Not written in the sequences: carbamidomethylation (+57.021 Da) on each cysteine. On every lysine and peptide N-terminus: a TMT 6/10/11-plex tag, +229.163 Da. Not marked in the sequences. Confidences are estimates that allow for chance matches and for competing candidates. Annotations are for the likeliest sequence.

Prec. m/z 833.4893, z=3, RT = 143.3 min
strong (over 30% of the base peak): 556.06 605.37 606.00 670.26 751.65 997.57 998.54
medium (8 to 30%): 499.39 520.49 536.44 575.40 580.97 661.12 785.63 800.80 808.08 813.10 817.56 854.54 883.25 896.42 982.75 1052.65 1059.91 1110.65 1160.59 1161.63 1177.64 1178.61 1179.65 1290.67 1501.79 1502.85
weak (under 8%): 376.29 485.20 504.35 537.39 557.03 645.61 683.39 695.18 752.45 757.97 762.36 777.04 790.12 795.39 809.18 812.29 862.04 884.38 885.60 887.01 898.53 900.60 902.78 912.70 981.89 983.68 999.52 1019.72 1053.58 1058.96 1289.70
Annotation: 376.29 is y1 +K, 504.35 is y2 +Q, 575.40 is y3 +A, 785.63 is y5 +PI, 900.60 is y6 +D, 997.57 is y7 +P, 499.39 is y7(2+), 1160.59 is y8 +Y, 580.97 is y8(2+), 1289.70 is y9 +E, 645.61 is y9(2+), 854.54 is b6, 982.75 is b7 +Q, 520.49 is b8(2+) +G, 1110.65 is b9 +A, 556.06 is b9(2+), 605.37 is b10(2+) +V, 670.26 is b11(2+) +E, 1501.79 is b12 +Y, 751.65 is b12(2+), 661.12 is b11-H2O(2+), 983.68 is b7 iso1, 998.54 is y7 iso1, 1161.63 is y8 iso1
Match: VLVTVIQGAVEYPDPIAQK
Probability: 0.99
Also possible: none close
Chemical formula: C110[13C]8H194N24[15N]2O32 | Calculated mass: 2497.4562 Da | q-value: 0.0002 | Organism: Homo sapiens

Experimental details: This sample is of Homo sapiens origin. Proteolysis was carried out with trypsin. Fragmentation was carried out by CID, with Orbitrap Fusion Lumos as the instrument. Fragment tolerance: 0.5 m/z.